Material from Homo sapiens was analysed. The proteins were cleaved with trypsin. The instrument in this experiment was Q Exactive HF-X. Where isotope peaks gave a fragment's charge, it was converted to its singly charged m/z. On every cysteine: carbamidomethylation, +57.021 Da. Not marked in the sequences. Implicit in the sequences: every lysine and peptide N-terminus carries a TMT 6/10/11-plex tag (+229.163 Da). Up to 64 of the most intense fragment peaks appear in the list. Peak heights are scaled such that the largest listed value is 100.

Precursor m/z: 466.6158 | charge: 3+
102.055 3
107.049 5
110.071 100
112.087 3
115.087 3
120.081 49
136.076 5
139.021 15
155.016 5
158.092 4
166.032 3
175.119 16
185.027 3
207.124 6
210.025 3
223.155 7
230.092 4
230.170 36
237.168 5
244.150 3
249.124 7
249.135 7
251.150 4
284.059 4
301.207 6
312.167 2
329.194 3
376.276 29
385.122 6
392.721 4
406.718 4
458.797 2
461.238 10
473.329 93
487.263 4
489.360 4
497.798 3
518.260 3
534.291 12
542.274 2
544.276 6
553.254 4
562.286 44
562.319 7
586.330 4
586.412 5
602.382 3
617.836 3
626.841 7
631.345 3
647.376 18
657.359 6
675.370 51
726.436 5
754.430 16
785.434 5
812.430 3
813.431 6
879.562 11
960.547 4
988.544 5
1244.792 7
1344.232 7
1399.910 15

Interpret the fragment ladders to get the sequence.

The precursor m/z of 466.6158 at charge 3+ translates to a neutral mass of 1396.826 Da.

The y ladder begins at 19.018 (water plus a proton) and is read from the C-terminus:
y1 376.276: +357.258 = K(+229.16)
y2 473.329: +97.053 = P
y3 586.412: +113.083 = L/I
The last y ion falls 811.42 short of MH+, which corresponds to residues left unassigned

Here is the b series, read from the N-terminus and starting from a proton (1.007):
b1 301.207: +300.200 = A with the terminal +229.16
b2 461.238: +160.031 = C(+57.02)
b3 562.286: +101.048 = T
b4 675.370: +113.084 = L/I
b5 812.430: +137.060 = H
Subtracting water and the last b ion from MH+: 567.39 = residues left unassigned

The peptide matched here is ACTIHLPK; its mass is calculated as 1396.827 Da. The mass differences alone cannot distinguish L from I.

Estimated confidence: confident
Annotation: 110.071: imm H; 223.155: internal-IH-CO; 230.170: tag ion; 237.168: y2²⁺; 251.150: internal-IH; 301.207: b1; 376.276: y1; 406.718: b5²⁺; 461.238: b2; 473.329: y2; 534.291: a3; 544.276: b3-H2O; 562.286: b3; 586.412: y3; 647.376: a4; 657.359: b4-H2O; 675.370: b4; 812.430: b5